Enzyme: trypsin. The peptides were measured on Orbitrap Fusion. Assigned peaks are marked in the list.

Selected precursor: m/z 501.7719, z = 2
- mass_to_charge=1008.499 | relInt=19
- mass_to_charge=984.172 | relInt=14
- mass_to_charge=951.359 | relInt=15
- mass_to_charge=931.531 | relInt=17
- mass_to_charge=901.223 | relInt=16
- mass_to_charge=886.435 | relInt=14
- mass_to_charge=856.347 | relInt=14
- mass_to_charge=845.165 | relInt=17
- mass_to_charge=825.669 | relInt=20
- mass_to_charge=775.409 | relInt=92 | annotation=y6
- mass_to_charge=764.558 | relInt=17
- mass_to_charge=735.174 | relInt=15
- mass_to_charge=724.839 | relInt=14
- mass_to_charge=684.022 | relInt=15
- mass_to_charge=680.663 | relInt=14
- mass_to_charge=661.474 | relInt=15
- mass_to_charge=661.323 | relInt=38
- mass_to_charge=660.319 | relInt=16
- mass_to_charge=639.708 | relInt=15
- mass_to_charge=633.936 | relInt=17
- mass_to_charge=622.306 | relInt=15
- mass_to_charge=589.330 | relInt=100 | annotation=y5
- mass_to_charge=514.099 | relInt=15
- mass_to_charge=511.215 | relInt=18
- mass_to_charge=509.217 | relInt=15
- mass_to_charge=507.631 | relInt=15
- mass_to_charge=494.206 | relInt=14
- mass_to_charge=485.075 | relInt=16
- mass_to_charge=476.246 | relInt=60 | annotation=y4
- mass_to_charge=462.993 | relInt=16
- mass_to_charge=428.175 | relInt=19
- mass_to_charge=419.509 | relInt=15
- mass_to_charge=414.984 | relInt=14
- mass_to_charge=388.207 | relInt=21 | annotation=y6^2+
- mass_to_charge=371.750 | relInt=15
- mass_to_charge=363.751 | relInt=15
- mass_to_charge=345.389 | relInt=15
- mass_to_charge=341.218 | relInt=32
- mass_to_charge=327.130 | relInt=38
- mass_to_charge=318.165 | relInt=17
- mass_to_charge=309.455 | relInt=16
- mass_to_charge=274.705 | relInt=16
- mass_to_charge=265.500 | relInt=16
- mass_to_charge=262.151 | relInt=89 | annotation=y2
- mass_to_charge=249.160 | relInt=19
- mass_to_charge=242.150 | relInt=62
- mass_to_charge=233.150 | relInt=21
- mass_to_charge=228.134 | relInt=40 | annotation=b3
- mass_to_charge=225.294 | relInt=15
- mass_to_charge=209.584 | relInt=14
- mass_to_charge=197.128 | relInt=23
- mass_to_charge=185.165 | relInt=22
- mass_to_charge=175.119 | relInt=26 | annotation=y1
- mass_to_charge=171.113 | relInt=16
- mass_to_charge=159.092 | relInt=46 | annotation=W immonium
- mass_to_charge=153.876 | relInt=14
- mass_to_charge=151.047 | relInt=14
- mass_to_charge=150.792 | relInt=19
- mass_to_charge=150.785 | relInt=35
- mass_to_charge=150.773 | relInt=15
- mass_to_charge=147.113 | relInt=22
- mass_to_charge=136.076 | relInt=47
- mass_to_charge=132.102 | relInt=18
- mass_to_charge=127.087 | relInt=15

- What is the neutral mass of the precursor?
  Multiplying (m/z − 1.00728) by 2 gives a neutral mass of 1001.529 Da.

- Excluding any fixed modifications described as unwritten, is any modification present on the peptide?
  Nope.

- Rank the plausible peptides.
  GAVWLVDSR (almost certain)

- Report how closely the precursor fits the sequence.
  theoretical_mz=501.7720; error=-0.2 ppm.

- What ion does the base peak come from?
  m/z 589.330: y5, the last 5 residues (LVDSR), charge 1+.